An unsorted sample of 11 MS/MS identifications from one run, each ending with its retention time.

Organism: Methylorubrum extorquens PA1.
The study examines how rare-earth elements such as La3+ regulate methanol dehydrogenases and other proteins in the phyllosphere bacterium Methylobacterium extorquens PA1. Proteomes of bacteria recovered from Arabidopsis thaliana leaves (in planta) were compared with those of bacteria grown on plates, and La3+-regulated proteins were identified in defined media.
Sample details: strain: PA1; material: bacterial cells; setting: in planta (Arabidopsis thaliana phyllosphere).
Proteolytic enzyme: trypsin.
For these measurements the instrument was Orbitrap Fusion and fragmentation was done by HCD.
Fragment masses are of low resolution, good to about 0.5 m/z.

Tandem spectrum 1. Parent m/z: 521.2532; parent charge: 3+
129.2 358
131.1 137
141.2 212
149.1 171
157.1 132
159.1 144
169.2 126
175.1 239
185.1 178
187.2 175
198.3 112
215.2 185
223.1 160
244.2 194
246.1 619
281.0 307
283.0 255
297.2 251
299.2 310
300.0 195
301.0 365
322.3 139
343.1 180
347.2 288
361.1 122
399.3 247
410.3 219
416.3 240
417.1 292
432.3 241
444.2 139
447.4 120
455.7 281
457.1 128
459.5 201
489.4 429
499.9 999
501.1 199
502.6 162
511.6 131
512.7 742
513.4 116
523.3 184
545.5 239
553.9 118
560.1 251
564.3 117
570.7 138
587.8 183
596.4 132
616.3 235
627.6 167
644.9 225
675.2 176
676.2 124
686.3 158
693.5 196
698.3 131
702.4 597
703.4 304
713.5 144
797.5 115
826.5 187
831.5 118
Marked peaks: {"y(1)+ +R": 175.1, "y(3)+ +DA": 361.1, "y(4)+ +A": 432.3, "y(5)+ +L": 545.5, "y(6)+ +A": 616.3, "y(8)+ +KS": 831.5, "y(8)++": 416.3, "y(10)++ +DV": 523.3, "y(11)++ +E": 587.8, "y(12)++ +N": 644.9, "y(13)++ +D": 702.4, "b(2)+ +GT": 159.1, "y(1)-H2O+": 157.1, "b(2)-H2O+": 141.2, "a(2)+": 131.1, "y(2)+ or a(3)+": 246.1}
Leading candidate: GTDNEDVKSALADAR (prob. 0.99)
Elution time: 33.4 minutes

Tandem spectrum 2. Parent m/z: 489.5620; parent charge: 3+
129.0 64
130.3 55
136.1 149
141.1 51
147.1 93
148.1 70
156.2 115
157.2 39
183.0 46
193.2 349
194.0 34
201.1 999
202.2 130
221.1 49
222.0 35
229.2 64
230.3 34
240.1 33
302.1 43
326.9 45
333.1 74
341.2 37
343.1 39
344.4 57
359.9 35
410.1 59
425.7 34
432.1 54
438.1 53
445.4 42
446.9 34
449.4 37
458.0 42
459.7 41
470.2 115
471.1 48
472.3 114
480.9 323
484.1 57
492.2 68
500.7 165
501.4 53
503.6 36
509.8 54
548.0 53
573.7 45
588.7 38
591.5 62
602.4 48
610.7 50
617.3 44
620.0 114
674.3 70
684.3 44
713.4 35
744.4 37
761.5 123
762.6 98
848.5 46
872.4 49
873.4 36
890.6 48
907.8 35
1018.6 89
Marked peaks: {"y(1)+ +K": 147.1, "y(2)+ +W": 333.1, "y(3)+ +H": 470.2, "y(4)+ +F": 617.3, "y(5)+ +G": 674.3, "y(6)+ +S": 761.5, "y(8)+ +EQ": 1018.6, "y(8)++": 509.8, "y(10)++ +GY": 620.0, "b(2)+ +DI": 229.2, "b(8)++": 425.7, "y(6)-NH3+": 744.4, "y(7)-NH3+": 872.4, "y(8)-H2O++": 500.7, "a(2)+": 201.1, "Y immonium": 136.1, "y(3)+ isotope": 471.1}
Leading candidate: DIGYEQSGFHWK (prob. 0.99)
Elution time: 54.3 minutes

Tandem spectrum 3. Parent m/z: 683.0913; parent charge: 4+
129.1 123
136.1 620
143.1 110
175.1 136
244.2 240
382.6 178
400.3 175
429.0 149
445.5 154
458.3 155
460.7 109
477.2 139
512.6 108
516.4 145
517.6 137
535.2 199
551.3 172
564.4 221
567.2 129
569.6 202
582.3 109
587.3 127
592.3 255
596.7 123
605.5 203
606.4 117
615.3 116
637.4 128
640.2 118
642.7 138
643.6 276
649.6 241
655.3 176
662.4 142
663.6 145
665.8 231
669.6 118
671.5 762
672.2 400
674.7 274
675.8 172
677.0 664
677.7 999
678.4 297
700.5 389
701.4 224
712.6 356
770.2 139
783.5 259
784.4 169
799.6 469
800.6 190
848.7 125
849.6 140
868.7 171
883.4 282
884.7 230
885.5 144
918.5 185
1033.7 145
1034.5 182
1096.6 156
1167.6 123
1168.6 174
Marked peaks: {"y(2)+ +PK": 244.2, "y(7)+": 868.7, "y(9)+ +LD": 1096.6, "y(10)+ +A": 1167.6, "y(12)++ +GQ": 677.0, "y(13)++ +A": 712.6, "y(15)++ +AA": 783.5, "y(17)++ +AM": 884.7, "y(19)+++ +VY": 677.7, "b(5)+": 587.3, "b(6)+ +I": 700.5, "b(7)+ +V": 799.6, "b(7)++": 400.3, "b(9)+ +YA": 1033.7, "Y immonium": 136.1, "b(6)+ isotope": 701.4, "b(7)+ isotope": 800.6}
Leading candidate: KVDPFIVYAMAAAGQALDDADWHPK (prob. 0.99)
Elution time: 103.0 minutes

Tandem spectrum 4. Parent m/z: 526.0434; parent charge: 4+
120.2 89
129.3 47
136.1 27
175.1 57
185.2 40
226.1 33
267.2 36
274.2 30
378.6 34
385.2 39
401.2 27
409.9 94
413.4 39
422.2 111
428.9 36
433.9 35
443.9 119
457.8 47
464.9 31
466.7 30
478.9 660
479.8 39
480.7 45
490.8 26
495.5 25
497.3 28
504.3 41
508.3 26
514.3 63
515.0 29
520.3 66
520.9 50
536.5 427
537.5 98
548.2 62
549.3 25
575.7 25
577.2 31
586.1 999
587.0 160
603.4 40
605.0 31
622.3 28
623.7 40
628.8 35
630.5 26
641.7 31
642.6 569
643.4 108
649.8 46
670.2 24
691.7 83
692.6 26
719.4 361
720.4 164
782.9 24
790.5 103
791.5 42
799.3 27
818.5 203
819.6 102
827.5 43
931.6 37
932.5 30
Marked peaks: {"y(1)+ +R": 175.1, "y(2)+ +V": 274.2, "y(8)++": 422.2, "y(9)++ +L": 478.9, "y(10)++ +D": 536.5, "y(11)++ +V": 586.1, "y(12)++ +I": 642.6, "y(13)++ +V": 691.7, "b(3)+ +RVE": 385.2, "b(4)+ +Y": 548.2, "b(6)+ +GN": 719.4, "b(7)+ +V": 818.5, "b(7)++": 409.9, "b(8)+ +I": 931.6, "a(7)+": 790.5, "Y immonium": 136.1, "b(4)+ isotope": 549.3, "b(6)+ isotope": 720.4, "b(7)+ isotope": 819.6}
Leading candidate: RVEYGNVIVDLGRGEGIVR (prob. 0.99)
Elution time: 62.4 minutes

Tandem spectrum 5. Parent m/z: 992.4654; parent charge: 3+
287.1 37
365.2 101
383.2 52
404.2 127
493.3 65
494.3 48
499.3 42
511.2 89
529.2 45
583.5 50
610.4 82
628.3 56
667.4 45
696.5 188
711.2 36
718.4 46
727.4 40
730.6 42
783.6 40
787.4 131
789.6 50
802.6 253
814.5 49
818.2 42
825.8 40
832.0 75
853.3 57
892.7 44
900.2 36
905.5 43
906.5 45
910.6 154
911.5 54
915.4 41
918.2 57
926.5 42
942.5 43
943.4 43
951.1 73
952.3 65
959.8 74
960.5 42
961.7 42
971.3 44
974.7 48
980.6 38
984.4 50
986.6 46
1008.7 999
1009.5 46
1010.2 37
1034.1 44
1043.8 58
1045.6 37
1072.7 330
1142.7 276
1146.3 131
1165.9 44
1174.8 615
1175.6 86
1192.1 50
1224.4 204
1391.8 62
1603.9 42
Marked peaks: {"y(4)+": 404.2, "y(8)+": 787.4, "y(9)+ +K": 915.4, "y(13)+": 1391.8, "y(15)+ +PD": 1603.9, "y(15)++": 802.6, "y(17)++ +SE": 910.6, "y(19)++ +PV": 1008.7, "y(21)++ +GA": 1072.7, "y(22)++ +M[Oxidation]": 1146.3, "y(23)++ +G": 1174.8, "y(24)++ +V": 1224.4, "b(5)+": 529.2, "b(6)+ +V": 628.3, "b(10)+": 960.5, "b(4)-H2O+": 383.2, "b(5)-H2O+": 511.2, "b(6)-H2O+": 610.4, "b(7)-H2O+": 667.4, "b(8)-H2O+": 814.5, "b(10)-H2O+": 942.5, "b(10)-NH3+": 943.4, "y(13)++ or y(20)+++": 696.5, "precursor-H2O+++": 986.6}
Leading candidate: ELGTQVGM[Oxidation]GAPVSEPDYGQQKGPNDTAGR (prob. 0.99)
Elution time: 44.9 minutes

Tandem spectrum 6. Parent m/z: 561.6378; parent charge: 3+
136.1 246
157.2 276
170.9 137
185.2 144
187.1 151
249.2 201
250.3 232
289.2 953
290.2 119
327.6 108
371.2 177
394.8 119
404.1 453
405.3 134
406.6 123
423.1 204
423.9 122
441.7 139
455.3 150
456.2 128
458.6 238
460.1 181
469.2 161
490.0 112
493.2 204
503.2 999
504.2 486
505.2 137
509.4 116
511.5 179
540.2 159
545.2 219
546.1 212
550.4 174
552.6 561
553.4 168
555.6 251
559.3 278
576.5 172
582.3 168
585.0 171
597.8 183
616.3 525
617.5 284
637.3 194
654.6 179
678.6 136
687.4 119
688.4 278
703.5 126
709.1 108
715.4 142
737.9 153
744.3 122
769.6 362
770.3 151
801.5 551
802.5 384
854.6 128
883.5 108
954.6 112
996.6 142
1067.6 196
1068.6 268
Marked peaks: {"y(3)+ +GGR": 289.2, "y(4)+ +D": 404.1, "y(5)+ +V": 503.2, "y(6)+ +I": 616.3, "y(7)+ +A": 687.4, "y(8)+ +G": 744.3, "y(9)+ +G": 801.5, "y(11)++ +AI": 493.2, "b(8)+": 769.6, "b(9)++ +I": 441.7, "b(11)+ +GG": 996.6, "b(12)+ +A": 1067.6, "y(1)-H2O+": 157.2, "b(11)-H2O++": 490.0, "a(2)+": 249.2, "Y immonium": 136.1, "y(4)+ isotope": 405.3, "y(6)+ isotope": 617.5}
Leading candidate: YLGGHGIAIGGAIVDGGR (prob. 0.99)
Elution time: 55.3 minutes

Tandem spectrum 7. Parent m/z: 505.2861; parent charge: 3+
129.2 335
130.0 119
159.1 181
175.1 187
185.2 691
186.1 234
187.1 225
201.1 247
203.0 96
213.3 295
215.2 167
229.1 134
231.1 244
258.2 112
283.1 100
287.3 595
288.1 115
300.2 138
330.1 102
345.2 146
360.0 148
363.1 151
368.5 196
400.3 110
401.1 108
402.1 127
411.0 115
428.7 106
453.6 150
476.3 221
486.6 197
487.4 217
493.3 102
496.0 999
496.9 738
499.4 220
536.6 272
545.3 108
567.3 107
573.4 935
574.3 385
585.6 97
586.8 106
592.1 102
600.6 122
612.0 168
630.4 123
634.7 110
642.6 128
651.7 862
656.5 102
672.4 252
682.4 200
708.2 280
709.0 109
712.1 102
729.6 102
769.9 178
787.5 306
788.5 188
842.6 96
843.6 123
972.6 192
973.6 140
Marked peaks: {"y(1)+ +R": 175.1, "y(3)+ +VA": 345.2, "y(4)+ +M": 476.3, "y(5)+ +P": 573.4, "y(5)++": 287.3, "y(6)+ +V": 672.4, "y(7)+ +D": 787.5, "y(9)+ +GK": 972.6, "y(10)++ +V": 536.6, "y(12)++ +TE": 651.7, "y(13)++ +L": 708.2, "b(2)+ +VL": 213.3, "b(8)+": 842.6, "b(11)++ +VPM": 585.6, "a(2)+": 185.2, "precursor-H2O+++": 499.4, "y(5)+ isotope": 574.3, "y(7)+ isotope": 788.5, "y(9)+ isotope": 973.6}
Leading candidate: VLTEVGKDVPMVAR (prob. 0.99)
Elution time: 48.0 minutes

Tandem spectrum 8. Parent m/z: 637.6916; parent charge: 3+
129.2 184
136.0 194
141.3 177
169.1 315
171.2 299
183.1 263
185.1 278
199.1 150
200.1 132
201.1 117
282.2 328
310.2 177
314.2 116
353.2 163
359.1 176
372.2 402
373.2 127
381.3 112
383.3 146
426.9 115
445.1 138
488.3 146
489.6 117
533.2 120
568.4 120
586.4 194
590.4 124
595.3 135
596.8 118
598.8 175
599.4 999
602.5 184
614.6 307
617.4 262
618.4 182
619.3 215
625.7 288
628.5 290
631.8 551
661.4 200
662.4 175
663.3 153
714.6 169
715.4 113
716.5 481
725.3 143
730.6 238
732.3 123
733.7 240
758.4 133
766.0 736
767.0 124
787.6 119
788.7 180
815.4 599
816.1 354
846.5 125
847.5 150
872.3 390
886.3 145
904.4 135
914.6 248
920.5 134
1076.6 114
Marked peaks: {"y(4)+": 372.2, "y(6)+ +LT": 586.4, "y(9)+ +KSI": 914.6, "y(14)++": 730.6, "y(15)++ +A": 766.0, "y(16)++ +V": 815.4, "y(17)++ +I": 872.3, "y(18)++ +P": 920.5, "b(2)+ +AP": 169.1, "b(3)+ +I": 282.2, "b(4)+ +V": 381.3, "b(17)++": 847.5, "y(12)++ or b(6)+": 599.4, "precursor-H2O+++": 631.8, "y(4)+ isotope": 373.2}
Leading candidate: APIVAFDPADKSILTPGAK (prob. 0.99)
Elution time: 66.9 minutes

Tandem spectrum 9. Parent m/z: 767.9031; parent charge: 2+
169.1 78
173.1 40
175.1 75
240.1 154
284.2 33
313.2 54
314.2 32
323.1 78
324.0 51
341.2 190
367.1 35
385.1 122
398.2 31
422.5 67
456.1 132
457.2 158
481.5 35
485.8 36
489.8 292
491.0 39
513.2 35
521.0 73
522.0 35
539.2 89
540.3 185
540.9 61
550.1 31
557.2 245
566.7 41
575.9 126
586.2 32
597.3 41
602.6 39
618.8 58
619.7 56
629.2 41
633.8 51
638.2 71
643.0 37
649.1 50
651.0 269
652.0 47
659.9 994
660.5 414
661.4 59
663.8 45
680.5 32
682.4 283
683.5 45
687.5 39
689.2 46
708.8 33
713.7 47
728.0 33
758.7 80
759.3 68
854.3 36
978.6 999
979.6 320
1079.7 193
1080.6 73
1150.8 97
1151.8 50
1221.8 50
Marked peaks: {"y(1)+ +R": 175.1, "y(4)+ +PNA": 457.2, "y(6)+ +PK": 682.4, "y(9)+ +PAQ": 978.6, "y(9)++": 489.8, "y(10)+ +T": 1079.7, "y(11)+ +A": 1150.8, "y(11)++": 575.9, "y(12)+ +A": 1221.8, "y(13)++ +P": 659.9, "b(4)+": 385.1, "b(5)+ +A": 456.1, "b(6)+ +T": 557.2, "y(13)-H2O++": 651.0, "b(4)-H2O+": 367.1, "b(6)-H2O+": 539.2, "y(6)+ isotope": 683.5, "y(9)+ isotope": 979.6, "y(10)+ isotope": 1080.6, "y(11)+ isotope": 1151.8}
Leading candidate: TDPAATPAQPKPNAR (prob. 0.99)
Elution time: 16.1 minutes

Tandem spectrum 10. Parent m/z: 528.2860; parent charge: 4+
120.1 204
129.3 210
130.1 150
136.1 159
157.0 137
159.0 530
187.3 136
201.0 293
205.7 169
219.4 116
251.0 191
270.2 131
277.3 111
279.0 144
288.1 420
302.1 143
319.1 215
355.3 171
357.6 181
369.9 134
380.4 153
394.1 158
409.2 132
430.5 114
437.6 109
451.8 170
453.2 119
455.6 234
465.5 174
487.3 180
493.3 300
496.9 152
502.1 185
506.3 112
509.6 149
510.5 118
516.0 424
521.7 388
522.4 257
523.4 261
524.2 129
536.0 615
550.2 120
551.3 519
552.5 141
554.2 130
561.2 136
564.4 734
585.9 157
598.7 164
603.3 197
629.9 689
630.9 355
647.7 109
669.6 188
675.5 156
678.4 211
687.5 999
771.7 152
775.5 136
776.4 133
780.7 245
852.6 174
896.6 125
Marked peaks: {"y(2)+ +LR": 288.1, "y(4)+ +TL": 502.1, "y(8)++": 487.3, "y(9)++ +P": 536.0, "y(10)++ +G": 564.4, "y(11)++ +M": 629.9, "y(12)++ +D": 687.5, "b(5)+": 551.3, "y(1)-H2O+": 157.0, "b(2)+ or y(2)-H2O+": 270.2, "W immonium": 159.0, "b(5)+ isotope": 552.5}
Leading candidate: LRAPLWDMGPADRETLLR (prob. 0.99)
Elution time: 65.7 minutes

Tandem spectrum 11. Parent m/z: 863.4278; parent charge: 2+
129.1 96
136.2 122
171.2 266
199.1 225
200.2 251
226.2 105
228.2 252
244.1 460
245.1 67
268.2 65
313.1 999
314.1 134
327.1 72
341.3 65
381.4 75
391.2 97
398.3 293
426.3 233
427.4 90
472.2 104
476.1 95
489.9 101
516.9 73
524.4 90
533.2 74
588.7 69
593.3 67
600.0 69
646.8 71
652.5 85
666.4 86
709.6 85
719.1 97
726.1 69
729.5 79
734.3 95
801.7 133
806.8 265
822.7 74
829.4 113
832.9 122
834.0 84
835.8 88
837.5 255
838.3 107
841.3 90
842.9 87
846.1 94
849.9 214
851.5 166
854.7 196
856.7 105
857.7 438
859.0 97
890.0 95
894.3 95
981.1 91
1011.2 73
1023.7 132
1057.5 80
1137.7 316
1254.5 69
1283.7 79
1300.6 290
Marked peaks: {"y(2)+ +PK": 244.1, "y(4)+ +ID": 472.2, "y(7)+ +SDY": 837.5, "y(8)+ +W": 1023.7, "y(9)+ +N": 1137.7, "y(10)+ +Y": 1300.6, "b(2)+ +VV": 199.1, "b(3)+ +N": 313.1, "b(4)+ +I": 426.3, "b(10)+": 1254.5, "y(1)-H2O+": 129.1, "y(2)-H2O+": 226.2, "y(3)-H2O+": 341.3, "y(10)-NH3+": 1283.7, "a(2)+": 171.2, "a(4)+": 398.3, "precursor-H2O++": 854.7, "Y immonium": 136.2, "b(4)+ isotope": 427.4}
Leading candidate: VVNIYNWSDYIDPK (prob. 0.99)
Elution time: 87.1 minutes